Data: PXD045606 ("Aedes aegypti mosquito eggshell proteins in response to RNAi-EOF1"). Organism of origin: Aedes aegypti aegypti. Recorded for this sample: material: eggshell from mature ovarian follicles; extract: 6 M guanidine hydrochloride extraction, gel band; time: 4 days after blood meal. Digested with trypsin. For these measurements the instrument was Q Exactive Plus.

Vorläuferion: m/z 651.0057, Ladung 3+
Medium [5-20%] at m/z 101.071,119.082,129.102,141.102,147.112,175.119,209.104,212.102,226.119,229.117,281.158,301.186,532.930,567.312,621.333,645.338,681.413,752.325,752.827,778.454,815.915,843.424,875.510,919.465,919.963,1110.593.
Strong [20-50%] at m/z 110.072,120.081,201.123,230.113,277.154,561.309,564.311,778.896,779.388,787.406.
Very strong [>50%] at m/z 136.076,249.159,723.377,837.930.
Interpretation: LYTQFGNPGLLADETRR - near certain, 99%
Modified residues: none | Molecular formula: C86H135N25O27 | Mass error: -0.3 ppm | Share of listed intensity explained: 74% | Cleavages seen: 8 of 16 | Stretches of unproven order: F5-G6, P8-D13, E14-R16
Assigned peaks: 101.071: immonium Q; 120.081: immonium F; 136.076: immonium Y; 175.119: y1; 212.102: int. NP; 230.113: int. TQ; 249.159: a2; 277.154: b2; 281.158: y4++; 561.309: y4; 564.311: y10++; 567.312: int. PGLLAD; 621.333: y11++; 723.377: y13++; 778.896: y14-NH3++; 787.406: y14++; 837.930: y15++; 843.424: y7-NH3; 919.465: y16++; 919.963: y16++ isotope; 1110.593: y10-NH3